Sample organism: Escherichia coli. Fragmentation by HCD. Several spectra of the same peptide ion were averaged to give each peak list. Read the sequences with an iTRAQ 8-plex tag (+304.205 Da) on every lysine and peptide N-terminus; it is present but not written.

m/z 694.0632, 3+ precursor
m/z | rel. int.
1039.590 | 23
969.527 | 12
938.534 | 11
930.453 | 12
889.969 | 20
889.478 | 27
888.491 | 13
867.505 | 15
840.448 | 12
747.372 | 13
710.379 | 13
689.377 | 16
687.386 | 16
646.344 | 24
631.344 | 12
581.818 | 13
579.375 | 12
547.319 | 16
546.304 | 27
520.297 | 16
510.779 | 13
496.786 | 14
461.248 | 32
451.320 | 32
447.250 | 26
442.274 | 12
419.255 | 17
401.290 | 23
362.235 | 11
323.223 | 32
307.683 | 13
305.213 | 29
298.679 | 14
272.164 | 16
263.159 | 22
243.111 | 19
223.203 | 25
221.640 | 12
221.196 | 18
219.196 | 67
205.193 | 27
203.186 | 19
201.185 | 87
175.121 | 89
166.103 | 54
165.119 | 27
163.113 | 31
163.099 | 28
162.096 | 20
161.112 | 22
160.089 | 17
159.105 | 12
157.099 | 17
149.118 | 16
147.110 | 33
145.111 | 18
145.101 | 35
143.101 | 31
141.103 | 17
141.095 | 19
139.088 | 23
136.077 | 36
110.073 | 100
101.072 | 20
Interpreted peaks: y1 +R 175.121, y3 +IL 401.290, b12++ 840.448, y11-NH3++ 631.344, b6-H2O++ 496.786, b9-NH3++ 689.377, b13-NH3++ 888.491, Q immonium 101.072, H immonium 110.073, cleaved tag 305.213
Best match: MLRPAHQQQVADILR (60%)